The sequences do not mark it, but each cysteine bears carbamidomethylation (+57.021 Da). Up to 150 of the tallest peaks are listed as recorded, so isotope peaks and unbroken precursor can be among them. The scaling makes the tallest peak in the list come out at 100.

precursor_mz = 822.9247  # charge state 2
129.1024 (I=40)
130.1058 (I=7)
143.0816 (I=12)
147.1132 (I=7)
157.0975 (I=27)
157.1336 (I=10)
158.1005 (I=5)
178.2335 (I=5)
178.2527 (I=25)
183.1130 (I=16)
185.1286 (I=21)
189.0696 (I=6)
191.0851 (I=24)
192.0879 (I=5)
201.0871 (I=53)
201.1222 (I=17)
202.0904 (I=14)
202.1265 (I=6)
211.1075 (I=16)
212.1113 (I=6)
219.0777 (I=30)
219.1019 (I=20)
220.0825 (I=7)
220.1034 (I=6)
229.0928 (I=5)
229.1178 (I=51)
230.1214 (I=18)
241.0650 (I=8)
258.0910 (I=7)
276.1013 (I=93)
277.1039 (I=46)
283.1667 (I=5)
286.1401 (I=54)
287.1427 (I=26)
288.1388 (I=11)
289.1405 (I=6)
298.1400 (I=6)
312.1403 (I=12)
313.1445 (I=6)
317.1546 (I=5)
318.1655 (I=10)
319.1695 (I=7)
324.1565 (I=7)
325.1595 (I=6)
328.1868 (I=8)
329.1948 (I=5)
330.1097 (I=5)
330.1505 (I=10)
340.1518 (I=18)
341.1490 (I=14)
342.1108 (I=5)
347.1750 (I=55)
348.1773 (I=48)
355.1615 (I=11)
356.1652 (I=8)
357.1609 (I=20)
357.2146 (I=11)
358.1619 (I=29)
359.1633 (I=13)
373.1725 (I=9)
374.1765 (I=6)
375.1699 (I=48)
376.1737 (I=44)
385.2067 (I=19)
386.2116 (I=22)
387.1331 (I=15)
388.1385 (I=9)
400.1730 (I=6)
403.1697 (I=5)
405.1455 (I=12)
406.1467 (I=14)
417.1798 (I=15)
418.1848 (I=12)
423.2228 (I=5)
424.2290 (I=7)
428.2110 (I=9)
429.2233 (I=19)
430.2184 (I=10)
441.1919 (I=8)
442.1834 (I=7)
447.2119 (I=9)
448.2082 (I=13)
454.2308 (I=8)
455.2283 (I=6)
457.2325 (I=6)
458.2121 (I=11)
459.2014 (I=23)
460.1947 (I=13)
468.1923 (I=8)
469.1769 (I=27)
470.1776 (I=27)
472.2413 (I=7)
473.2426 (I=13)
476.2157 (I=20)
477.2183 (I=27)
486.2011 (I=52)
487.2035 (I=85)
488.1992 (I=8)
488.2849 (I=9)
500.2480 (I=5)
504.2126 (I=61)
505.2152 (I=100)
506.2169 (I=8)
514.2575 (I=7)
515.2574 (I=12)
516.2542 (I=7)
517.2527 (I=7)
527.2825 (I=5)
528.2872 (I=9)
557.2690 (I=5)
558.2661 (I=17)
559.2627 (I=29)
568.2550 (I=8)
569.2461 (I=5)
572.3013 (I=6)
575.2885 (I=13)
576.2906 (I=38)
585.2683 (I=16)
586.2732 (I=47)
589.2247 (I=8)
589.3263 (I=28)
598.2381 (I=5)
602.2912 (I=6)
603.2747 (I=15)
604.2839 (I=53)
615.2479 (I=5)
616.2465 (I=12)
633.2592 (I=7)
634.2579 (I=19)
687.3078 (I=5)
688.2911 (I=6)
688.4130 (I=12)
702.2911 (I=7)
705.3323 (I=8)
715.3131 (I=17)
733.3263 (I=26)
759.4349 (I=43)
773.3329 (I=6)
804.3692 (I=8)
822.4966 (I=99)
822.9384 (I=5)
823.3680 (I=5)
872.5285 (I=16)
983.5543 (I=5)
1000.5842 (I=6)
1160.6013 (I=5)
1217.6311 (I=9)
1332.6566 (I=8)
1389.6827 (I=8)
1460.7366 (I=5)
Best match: IAAGN[Deamidated]GCQIAVTNNIK
Confidence in the match: highly likely, 90%
Close rivals: none
Modified residues: deamidation on N5 | Calculated mass: 1643.8301 Da | Mass error: +2.9 ppm | Intensity explained: 10% | Bonds covered: 11 of 15 | Protein match: Ornithine carbamoyltransferase (Moth_2286, Q2RG66) | Taxon: Moorella thermoacetica | Precursor neutral mass: 1643.835 Da
Peak annotations: y1 = 147.11; y4 = 488.28; y5 = 589.33; y7 = 759.43; y8 = 872.53; y9 = 1000.58; y10 = 1160.60; y11 = 1217.63; y12 = 1332.66; y13 = 1389.68; b2 = 185.13; b5 = 428.21; b8 = 773.33; y1-H2O = 129.10; y3-NH3 = 357.21; y5-NH3 = 572.30; y9-NH3 = 983.55; a2 = 157.13; y1-H2O+i = 130.11

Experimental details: The sample derives from Moorella thermoacetica ATCC 39073. Proteolytic enzyme: trypsin. Spectra were recorded on Orbitrap Fusion Lumos using HCD fragmentation.